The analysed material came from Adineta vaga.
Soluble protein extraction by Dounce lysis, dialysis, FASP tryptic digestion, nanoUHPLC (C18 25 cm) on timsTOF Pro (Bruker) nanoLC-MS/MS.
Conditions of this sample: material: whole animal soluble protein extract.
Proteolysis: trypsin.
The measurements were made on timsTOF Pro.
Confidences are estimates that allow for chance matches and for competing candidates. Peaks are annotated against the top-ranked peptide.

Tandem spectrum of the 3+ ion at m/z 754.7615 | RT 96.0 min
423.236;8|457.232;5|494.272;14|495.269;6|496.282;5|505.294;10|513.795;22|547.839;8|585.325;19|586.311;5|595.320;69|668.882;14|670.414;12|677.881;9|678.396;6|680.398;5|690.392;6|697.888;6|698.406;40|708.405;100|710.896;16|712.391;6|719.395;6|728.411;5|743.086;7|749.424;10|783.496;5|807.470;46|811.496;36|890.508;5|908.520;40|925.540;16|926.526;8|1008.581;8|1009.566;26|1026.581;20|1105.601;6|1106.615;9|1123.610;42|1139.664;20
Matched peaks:
y3: 423.236
y4: 494.272
y5: 595.320
y6: 708.405
y7: 807.470
y8: 908.520
y9: 1009.566
y9²⁺: 505.294
y10: 1123.610
b5: 585.325
b6: 698.406
b7: 811.496
b8: 925.540
b9: 1026.581
b9²⁺: 513.795
b10: 1139.664
b12²⁺: 677.881
b13²⁺: 728.411
y6-H2O: 690.392
y8-H2O: 890.508
y9-H2O²⁺: 496.282
y10-H2O: 1105.601
b6-H2O: 680.398
b9-H2O: 1008.581
b12-H2O²⁺: 668.882
b13-H2O²⁺: 719.395
a6: 670.414
a7: 783.496
LDDL internal: 457.232
Sequences that fit: {"KLDDLIINTLNTTVLTATFR": 0.99}
Precursor mass error: -0.2 ppm; Cleavages seen: 13 of 19; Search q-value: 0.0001; Neutral mass: 2261.263 Da; Order not shown by the fragments: K1-L5, T18-R20